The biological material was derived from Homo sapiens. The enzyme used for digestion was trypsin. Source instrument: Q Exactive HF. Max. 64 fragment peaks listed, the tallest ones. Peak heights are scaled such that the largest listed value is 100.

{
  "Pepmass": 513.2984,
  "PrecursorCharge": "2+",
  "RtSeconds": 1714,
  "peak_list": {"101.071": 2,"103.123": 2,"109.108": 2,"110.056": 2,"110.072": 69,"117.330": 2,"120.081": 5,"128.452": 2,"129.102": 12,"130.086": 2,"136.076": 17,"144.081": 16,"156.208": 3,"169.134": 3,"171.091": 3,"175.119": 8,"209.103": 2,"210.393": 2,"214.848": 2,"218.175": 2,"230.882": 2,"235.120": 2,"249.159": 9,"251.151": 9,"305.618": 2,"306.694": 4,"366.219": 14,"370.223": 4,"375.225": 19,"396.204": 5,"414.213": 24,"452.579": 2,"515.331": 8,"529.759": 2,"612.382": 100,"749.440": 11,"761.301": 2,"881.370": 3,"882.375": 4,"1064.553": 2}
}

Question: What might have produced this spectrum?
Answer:
1. YLHPVLQR (prob. 95%)

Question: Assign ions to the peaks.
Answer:
y1	175.12
y4	515.33
y5	612.38
y5++	306.69
y6	749.44
y6++	375.23
b3	414.21
b3-H2O	396.20
a2	249.16
internal-HP	235.12
internal-LH	251.15
immonium Q	101.07
immonium H	110.07
immonium Y	136.08